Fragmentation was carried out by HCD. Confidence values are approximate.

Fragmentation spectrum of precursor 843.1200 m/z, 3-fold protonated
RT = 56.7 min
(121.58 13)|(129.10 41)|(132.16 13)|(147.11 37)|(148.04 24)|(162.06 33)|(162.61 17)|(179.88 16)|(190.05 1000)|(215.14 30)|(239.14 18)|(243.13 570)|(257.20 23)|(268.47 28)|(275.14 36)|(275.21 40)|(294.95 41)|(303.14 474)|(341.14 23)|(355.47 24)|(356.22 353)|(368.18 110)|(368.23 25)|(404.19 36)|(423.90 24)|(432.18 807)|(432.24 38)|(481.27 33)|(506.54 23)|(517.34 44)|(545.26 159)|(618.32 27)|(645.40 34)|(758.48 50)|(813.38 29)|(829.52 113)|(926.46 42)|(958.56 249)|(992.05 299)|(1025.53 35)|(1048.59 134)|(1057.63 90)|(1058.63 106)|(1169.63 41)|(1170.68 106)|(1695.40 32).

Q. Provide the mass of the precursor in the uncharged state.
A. 2526.338 Da, i.e. (m/z − 1.00728) × 3.

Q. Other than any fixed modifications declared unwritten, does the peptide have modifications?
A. Yes, report acetylation on the N-terminus and oxidation on M1.

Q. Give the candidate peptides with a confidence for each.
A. [+42.0106]-M[+15.9949]LELPDQTKENLVEALQELKK - probable

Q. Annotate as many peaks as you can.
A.
* 147.11 = y1
* 275.21 = y2
* 517.34 = y4
* 645.40 = y5
* 758.48 = y6
* 829.52 = y7
* 958.56 = y8
* 1057.63 = y9
* 992.05 = y17^2+
* 1048.59 = y18^2+
* 1169.63 = y20^2+
* 190.05 = b1
* 303.14 = b2
* 432.18 = b3
* 545.26 = b4
* 129.10 = y1-18
* 257.20 = y2-18
* 239.14 = b2-64
* 368.18 = b3-64
* 162.06 = a1
* 275.14 = a2
* 404.19 = a3
* 215.14 = int(LE-28)
* 243.13 = int(LE)
* 341.14 = int(PDQ)
* 356.22 = int(LEL)
* 1058.63 = y9 13C

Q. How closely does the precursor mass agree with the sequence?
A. Calculated m/z: 843.1156; error: +5.2 ppm.

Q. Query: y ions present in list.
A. y1, y2, y4, y5, y6, y7, y8, y9, y17, y18 and y20.

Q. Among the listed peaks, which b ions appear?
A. b1, b2, b3 and b4.

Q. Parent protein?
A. Transcription elongation factor A N-terminal and central domain-containing protein 2 (TCEANC2, Q96MN5), residues 48 to 68.